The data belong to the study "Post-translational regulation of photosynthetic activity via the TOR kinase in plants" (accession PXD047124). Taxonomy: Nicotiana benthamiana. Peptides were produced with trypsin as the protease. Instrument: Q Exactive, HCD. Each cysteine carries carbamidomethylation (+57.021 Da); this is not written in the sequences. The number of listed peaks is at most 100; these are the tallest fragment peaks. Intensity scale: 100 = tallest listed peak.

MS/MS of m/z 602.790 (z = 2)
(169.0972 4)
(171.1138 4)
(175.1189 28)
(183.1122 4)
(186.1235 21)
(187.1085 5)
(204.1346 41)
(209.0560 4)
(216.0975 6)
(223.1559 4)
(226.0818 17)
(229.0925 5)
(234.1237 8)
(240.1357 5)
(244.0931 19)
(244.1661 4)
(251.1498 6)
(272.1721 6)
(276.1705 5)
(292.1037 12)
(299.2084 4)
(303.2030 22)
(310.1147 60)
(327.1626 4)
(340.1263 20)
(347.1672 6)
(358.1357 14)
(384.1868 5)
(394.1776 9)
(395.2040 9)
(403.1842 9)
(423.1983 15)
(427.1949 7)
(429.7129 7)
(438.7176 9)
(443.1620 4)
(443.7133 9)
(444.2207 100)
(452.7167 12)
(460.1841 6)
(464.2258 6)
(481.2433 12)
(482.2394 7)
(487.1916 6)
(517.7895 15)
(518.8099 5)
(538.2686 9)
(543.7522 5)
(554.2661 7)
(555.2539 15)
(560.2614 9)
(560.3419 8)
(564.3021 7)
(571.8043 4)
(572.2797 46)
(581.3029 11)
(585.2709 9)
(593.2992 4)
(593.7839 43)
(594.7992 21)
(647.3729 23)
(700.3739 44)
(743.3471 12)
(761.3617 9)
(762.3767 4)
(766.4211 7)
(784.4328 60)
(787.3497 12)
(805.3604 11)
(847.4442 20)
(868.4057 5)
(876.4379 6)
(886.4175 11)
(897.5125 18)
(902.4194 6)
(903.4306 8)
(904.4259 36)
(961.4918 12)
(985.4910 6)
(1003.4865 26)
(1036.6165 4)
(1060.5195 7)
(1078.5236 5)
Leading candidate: ENNFKQPGDR [high]
Modified residues: none | Molecular formula: C50H77N17O18 | Calculated mass: 1203.5632 Da | Share of listed intensity explained: 41% | Cleavages seen: 8 of 9 | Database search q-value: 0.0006 | Observed mass: 1203.565 Da | Residues whose order the peaks leave open: G8-D9
Assigned peaks:
ion	m/z
y1	175.1189
a2	216.0975
b2-H2O	226.0818
internal NN	229.0925
b2	244.0931
internal FK	276.1705
b3-H2O	340.1263
y3	347.1672
b3	358.1357
y4-NH3	427.1949
b7^2	429.7129
y4	444.2207
y8^2	481.2433
b4-H2O	487.1916
y9^2	538.2686
y5-H2O	554.2661
y5-NH3	555.2539
y5	572.2797
precursor-H2O^2	593.7839
y6	700.3739
b6-H2O	743.3471
b6	761.3617
y7	847.4442
y8	961.4918